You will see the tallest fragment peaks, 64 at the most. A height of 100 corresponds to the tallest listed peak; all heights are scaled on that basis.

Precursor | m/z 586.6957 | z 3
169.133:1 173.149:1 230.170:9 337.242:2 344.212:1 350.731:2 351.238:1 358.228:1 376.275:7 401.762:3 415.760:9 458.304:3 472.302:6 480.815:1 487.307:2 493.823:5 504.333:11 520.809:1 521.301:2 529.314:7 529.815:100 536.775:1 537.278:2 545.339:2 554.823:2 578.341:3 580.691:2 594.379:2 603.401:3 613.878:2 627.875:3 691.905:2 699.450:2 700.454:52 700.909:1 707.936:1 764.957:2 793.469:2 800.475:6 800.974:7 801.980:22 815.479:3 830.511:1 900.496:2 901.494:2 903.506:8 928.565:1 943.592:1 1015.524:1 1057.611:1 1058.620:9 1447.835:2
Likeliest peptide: (+229.16)-NK(+229.16)ELDPVQK(+229.16) [very high]
Precursor mass error: -0.2 ppm; Intensity explained: 71%; Cleavages seen: 8 of 8; Neutral mass: 1757.065 Da; Stretches of unproven order: none
Peak labels: 230.17 is cleaved tag | 344.21 is b1 | 350.73 is y4^2 | 351.24 is b2^2 | 376.28 is y1 | 415.76 is b3^2 | 472.30 is b4^2 | 487.31 is y2-NH3 | 504.33 is y2 | 520.81 is b5-H2O^2 | 521.30 is b5-NH3^2 | 529.82 is b5^2 | 578.34 is b6^2 | 580.69 is prec-H2O^3 | 603.40 is y3 | 627.88 is b7^2 | 691.91 is b8^2 | 700.45 is y4 | 707.94 is y8^2 | 815.48 is y5 | 830.51 is b3 | 928.57 is y6 | 943.59 is b4 | 1057.61 is y7 | 1058.62 is b5

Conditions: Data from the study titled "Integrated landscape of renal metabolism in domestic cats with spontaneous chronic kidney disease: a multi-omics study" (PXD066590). Sample species: Felis catus. Proteins were subjected to digestion with trypsin. Instrument used: Orbitrap Fusion Lumos.